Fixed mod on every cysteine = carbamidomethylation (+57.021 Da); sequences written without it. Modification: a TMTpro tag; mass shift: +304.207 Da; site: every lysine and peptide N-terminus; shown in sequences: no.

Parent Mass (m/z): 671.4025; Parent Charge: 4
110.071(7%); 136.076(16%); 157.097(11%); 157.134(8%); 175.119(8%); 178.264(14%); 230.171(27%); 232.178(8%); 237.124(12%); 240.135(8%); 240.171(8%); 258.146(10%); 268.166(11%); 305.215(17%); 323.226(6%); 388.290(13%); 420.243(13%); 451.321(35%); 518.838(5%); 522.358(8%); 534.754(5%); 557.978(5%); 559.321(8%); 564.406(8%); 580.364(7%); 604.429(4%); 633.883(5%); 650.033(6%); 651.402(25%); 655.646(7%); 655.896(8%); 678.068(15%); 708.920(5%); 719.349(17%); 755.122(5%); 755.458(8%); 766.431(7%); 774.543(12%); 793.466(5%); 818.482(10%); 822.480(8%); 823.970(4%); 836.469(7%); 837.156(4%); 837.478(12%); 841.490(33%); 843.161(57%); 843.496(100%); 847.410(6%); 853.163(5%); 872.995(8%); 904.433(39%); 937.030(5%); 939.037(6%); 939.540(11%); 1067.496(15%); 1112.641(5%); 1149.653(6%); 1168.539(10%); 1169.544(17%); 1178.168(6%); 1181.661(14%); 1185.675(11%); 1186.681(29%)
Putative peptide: DALKTEFKAN[Deamidated]AEK 0.99
Modifications: deamidation on N10 | Error: +2.3 ppm | Bonds covered: 7 of 12 | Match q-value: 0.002 | Species: Mus musculus | Residues the ladder does not order: A2-K4, T5-E6, F7-A9
Marked peaks: 305.215: intact tag, 420.243: b(1), 451.321: y(1), 518.838: b(4)++, 580.364: y(2), 633.883: b(6)++, 651.402: y(3), 678.068: b(10)+++, 708.920: y(7)++, 755.122: y(12)+++, 755.458: y(12)+++ 13C, 766.431: y(4), 823.970: y(9)++

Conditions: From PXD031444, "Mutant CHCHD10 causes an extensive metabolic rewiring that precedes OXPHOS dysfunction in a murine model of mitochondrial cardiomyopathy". The sample was taken from Mus musculus. Sample details: material: heart. Digest: trypsin. Run on Orbitrap Fusion Lumos, fragmented with HCD.